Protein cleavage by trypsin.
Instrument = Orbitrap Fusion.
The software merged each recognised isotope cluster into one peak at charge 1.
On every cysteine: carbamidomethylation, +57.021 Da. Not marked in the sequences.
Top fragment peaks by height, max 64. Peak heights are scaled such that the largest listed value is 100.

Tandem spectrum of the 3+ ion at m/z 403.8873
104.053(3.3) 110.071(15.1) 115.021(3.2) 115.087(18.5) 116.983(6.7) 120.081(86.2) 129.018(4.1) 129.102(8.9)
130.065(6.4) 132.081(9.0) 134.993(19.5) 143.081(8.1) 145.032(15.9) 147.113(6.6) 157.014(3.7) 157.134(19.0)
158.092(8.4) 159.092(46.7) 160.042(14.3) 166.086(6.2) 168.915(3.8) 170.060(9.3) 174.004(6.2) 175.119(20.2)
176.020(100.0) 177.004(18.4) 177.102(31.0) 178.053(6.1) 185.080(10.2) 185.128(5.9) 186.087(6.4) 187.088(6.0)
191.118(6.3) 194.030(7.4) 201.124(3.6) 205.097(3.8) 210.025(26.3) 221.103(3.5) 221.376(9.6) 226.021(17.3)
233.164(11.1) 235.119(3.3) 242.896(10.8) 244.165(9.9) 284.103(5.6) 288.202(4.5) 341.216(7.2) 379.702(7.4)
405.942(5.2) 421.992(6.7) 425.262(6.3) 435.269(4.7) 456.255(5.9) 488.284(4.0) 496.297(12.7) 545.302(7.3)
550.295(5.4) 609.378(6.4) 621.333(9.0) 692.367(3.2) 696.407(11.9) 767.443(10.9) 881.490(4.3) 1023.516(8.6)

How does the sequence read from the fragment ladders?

The precursor has m/z 403.8873 and charge 3+, which gives a neutral mass of 1208.640 Da.

y ions, from the C-terminus, starting at water plus a proton (19.018):
y1 175.119: +156.101 = R
y2 288.202: +113.083 = L/I
y3 425.262: +137.060 = H
y4 496.297: +71.035 = A
y5 609.378: +113.081 = L/I
y6 696.407: +87.029 = S
y7 767.443: +71.036 = A
y8 881.490: +114.047 = N
Gap from the last y ion to MH+: 328.16 = a gap, not read here

Result: [gap 328.16]NASLAHLR, incomplete where a mass is shown. I and L are not distinguished.

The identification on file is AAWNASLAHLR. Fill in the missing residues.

The gap of 328.16 is AAW, calculated 328.154.
Total: 1208.641 Da calculated, 1208.640 Da from the precursor.

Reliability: 99%
Fragment annotation:
| m/z | ion |
|---|---|
| 110.07 | immonium H |
| 115.09 | a(2) |
| 143.08 | b(2) |
| 158.09 | y(1)-NH3 |
| 159.09 | immonium W |
| 175.12 | y(1) |
| 288.20 | y(2) |
| 425.26 | y(3) |
| 435.27 | int. LAHL |
| 496.30 | y(4) |
| 609.38 | y(5) |
| 696.41 | y(6) |
| 767.44 | y(7) |
| 881.49 | y(8) |